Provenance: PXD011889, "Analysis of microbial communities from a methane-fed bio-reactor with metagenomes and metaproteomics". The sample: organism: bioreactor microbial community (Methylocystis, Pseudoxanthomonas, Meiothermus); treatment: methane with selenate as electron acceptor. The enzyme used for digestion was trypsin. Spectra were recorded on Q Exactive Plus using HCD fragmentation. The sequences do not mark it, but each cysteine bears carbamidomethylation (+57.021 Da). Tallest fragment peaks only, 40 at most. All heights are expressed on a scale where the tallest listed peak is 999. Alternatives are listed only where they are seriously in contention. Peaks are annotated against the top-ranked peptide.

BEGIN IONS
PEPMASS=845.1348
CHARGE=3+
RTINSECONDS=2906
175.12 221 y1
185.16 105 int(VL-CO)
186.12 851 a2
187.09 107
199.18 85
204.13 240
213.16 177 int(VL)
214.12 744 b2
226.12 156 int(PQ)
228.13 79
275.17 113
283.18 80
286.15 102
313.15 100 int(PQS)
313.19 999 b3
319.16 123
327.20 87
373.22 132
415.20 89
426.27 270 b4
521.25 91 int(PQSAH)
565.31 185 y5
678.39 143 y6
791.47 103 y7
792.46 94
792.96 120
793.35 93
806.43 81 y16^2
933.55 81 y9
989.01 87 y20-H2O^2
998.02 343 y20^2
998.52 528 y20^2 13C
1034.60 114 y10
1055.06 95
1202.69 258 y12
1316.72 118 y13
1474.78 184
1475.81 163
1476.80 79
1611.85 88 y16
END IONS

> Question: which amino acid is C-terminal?
It is arginine (R).

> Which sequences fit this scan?
NVVLIPQSAHGTNPATAALLGFSVR
How sure: 99%

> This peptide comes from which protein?
glycine dehydrogenase (aminomethyl-transferring) (LMG27198_04740, A0A9W6GR03, Methylocystis echinoides), residues 180 to 204; it is shared, with other genes numbering 2.

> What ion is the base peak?
The signal at m/z 313.19 corresponds to b3, namely the first 3 residues (NVV), charge 1+.